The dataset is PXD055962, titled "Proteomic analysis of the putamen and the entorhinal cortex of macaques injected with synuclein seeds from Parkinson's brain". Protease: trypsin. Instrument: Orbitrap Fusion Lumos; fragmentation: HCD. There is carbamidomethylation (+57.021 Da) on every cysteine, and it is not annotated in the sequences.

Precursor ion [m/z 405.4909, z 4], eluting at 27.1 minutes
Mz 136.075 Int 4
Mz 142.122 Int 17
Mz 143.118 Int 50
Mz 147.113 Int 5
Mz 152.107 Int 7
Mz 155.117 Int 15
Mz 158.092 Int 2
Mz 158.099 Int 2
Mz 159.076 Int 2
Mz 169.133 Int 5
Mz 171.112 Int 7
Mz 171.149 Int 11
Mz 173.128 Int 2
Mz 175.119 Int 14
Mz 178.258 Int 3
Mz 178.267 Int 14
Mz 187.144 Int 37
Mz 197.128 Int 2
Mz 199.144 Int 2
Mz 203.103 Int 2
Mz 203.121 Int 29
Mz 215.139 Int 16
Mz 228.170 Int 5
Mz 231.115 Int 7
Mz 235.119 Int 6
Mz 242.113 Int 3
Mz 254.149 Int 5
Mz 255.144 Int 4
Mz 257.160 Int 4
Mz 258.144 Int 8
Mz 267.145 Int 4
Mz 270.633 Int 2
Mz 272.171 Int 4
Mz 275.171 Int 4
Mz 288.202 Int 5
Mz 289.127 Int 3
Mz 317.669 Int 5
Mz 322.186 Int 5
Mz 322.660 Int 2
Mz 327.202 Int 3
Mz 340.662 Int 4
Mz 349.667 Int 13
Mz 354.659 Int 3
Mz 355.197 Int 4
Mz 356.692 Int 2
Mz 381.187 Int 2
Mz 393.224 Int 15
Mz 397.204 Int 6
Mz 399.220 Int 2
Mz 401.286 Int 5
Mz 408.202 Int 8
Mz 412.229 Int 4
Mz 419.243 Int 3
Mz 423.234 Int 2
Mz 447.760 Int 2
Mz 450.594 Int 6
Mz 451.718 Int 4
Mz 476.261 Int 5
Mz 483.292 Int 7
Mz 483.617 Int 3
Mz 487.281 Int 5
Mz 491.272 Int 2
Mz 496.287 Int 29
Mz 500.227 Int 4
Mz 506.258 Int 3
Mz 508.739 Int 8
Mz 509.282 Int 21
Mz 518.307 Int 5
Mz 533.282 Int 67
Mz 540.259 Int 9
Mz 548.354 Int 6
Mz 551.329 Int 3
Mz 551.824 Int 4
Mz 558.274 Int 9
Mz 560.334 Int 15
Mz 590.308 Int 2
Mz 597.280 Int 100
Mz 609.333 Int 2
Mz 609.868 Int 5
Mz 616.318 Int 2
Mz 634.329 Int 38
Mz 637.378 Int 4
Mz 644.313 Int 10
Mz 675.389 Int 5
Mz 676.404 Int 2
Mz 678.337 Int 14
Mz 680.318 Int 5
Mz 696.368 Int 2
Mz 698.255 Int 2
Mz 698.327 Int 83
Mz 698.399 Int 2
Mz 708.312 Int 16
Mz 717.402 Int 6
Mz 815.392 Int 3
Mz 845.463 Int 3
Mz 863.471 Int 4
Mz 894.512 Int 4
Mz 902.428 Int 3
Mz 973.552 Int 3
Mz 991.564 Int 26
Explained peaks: 147.113 y1 +K, 275.171 y2 +Q, 412.229 y3 +H, 509.282 y4 +P, 255.144 y4++, 637.378 y5 +K, 894.512 y8 +GSI, 447.760 y8++, 991.564 y9 +P, 496.287 y9++, 560.334 y10++ +K, 609.868 y11++ +V, 675.389 y12++ +M, 450.594 y12+++, 483.617 y13+++ +V, 171.112 b2 +GL, 257.160 y2-H2O, 258.144 y2-NH3, 491.272 y4-H2O, 973.552 y9-H2O, 487.281 y9-H2O++, 551.329 y10-H2O++, 551.824 y10-NH3++, 143.118 a2, 242.113 internal PGS, 355.197 internal PGSI, 483.292 internal PGSIK
Plausible peptides:
  GLVMVKPGSIKPHQK: 99%
Mods: none | Molecular formula: C73H127N21O18S | Theoretical neutral mass: 1617.9389 Da | Error: -2.7 ppm | Matched intensity: 25% | Bonds covered: 11 of 14 | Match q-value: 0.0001 | From protein: Elongation factor Tu (TUFM, A0A096NHN3) | Residues: 340-354
Probable second peptide in the scan: VVNSHCVFPR, charge 3, m/z 405.54; its peaks: 175.119 y1, 199.144 b2, 272.171 y2, 518.307 y4, 678.337 y5, 815.392 y6, 902.428 y7